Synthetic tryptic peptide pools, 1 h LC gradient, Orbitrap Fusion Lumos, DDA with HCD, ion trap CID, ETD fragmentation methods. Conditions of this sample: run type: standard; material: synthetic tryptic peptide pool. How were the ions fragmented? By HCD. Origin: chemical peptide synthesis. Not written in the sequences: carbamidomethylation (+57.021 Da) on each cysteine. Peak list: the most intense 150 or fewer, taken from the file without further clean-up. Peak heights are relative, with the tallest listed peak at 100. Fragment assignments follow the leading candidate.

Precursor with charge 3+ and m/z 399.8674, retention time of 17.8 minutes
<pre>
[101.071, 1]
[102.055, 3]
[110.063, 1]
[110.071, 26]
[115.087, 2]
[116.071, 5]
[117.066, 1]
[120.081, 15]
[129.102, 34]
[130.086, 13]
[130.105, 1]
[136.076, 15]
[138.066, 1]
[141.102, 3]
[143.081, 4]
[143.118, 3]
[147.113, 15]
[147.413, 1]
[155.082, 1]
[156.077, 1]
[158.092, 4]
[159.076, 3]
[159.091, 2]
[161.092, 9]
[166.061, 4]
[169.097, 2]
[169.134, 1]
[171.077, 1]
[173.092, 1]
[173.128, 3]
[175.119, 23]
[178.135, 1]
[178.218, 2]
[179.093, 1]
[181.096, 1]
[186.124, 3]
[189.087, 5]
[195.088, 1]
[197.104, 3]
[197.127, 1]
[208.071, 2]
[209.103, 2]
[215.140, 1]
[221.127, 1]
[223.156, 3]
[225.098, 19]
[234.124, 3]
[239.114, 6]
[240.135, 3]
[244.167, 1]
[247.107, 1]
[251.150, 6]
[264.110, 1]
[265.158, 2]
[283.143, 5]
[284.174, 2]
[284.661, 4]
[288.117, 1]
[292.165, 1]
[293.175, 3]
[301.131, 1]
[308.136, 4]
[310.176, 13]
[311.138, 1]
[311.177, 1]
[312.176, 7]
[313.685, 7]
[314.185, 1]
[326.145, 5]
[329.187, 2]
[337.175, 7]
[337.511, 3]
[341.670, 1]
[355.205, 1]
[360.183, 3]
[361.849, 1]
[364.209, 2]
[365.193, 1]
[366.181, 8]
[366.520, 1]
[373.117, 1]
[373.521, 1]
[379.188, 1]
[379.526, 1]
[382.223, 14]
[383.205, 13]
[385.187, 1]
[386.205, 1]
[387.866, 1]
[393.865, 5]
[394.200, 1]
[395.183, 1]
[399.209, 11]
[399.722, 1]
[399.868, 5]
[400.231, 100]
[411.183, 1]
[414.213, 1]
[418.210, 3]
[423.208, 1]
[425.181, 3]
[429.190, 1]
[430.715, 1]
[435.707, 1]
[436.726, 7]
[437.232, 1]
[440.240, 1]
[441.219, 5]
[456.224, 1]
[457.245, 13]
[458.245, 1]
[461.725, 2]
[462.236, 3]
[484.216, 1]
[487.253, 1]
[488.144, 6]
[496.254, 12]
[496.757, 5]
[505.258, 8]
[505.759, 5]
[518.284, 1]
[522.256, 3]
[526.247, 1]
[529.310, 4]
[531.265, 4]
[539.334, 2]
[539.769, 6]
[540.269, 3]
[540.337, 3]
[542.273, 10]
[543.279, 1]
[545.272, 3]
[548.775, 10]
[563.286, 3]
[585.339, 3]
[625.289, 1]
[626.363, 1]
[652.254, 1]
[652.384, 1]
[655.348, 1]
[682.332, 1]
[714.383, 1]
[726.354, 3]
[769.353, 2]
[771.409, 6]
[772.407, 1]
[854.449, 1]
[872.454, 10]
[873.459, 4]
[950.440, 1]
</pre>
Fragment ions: 147.113 y1, 310.176 y2, 457.245 y3, 585.339 y4, 293.175 y4 2+, 714.383 y5, 771.409 y6, 386.205 y6 2+, 872.454 y7, 436.726 y7 2+, 505.258 y8 2+, 337.175 y8 3+, 548.775 y9 2+, 366.181 y9 3+, 189.087 b2, 326.145 b3, 484.216 b5, 526.247 b9 2+, 129.102 y1-H2O, 130.086 y1-NH3, 292.165 y2-H2O, 284.661 y4-NH3 2+, 854.449 y7-H2O, 496.254 y8-H2O 2+, 539.769 y9-H2O 2+, 171.077 b2-H2O, 308.136 b3-H2O, 435.707 b8-H2O 2+, 161.092 a2, 456.224 a5, 393.865 p-H2O 3+, 399.868 p 3+, 159.076 int(TG), 197.104 int(SH-CO), 225.098 int(SH), 239.114 int(HT), 283.143 int(FY-CO), 288.117 int(TGE), 311.138 int(FY), 425.181 int(HTGE), 462.236 int(GEKF), 102.055 Imm-E, 110.071 Imm-H, 120.081 Imm-F, 136.076 Imm-Y, 130.105 y1-H2O isotope, 311.177 y2 isotope, 337.511 y8 3+ isotope, 366.520 y9 3+ isotope, 394.200 p-H2O 3+ isotope, 437.232 y7 2+ isotope, 458.245 y3 isotope, 496.757 y8-H2O 2+ isotope, 505.759 y8 2+ isotope, 540.269 y9-H2O 2+ isotope, 772.407 y6 isotope, 873.459 y7 isotope
Putative peptide: TSHTGEKFYK [0.99]
Mods: none
Calculated monoisotopic mass: 1196.5826 Da
Mass error: -1.8 ppm
Observed mass: 1196.580 Da